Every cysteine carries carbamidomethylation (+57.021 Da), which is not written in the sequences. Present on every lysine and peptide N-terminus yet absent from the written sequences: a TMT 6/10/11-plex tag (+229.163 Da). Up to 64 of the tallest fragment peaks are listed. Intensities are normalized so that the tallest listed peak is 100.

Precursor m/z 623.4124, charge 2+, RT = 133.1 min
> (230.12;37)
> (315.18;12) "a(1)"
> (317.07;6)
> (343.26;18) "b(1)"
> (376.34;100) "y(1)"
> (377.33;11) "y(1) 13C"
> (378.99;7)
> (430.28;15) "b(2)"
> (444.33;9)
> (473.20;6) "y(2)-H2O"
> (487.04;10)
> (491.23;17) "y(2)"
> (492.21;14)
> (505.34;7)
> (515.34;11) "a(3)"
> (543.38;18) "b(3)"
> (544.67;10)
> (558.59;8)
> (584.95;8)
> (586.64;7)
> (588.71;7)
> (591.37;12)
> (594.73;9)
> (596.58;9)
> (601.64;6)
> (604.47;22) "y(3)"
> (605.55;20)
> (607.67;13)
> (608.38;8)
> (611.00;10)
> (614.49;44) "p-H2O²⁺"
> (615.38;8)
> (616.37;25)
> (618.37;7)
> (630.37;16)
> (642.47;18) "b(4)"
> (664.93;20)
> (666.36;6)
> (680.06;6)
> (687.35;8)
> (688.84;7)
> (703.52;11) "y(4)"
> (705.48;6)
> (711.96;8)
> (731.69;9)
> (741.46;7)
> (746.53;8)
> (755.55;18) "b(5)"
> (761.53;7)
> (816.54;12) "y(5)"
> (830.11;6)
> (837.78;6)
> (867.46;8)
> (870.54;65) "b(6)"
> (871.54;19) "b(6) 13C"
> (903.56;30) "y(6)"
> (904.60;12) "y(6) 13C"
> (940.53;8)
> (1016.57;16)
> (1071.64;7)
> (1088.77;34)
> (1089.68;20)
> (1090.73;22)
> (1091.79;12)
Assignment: LSLVLDK, probability 99%
Elemental formula: C52[13C]8H106N10[15N]2O15
Calculated mass: 1244.8110 Da
Mass error: -0.6 ppm
Cleavages seen: 6 of 6
Source protein: Protein AHNAK2 (AHNAK2, Q8IVF2)
Protein positions: 4986-4992
Taxon: Homo sapiens
Stretches of unproven order: none

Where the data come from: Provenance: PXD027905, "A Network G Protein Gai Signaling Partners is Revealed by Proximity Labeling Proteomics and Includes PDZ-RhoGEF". The sample comes from Homo sapiens. The digesting enzyme was trypsin. Acquisition details: instrument Orbitrap Fusion, fragmentation CID. Fragment m/z values are accurate only to about 0.5.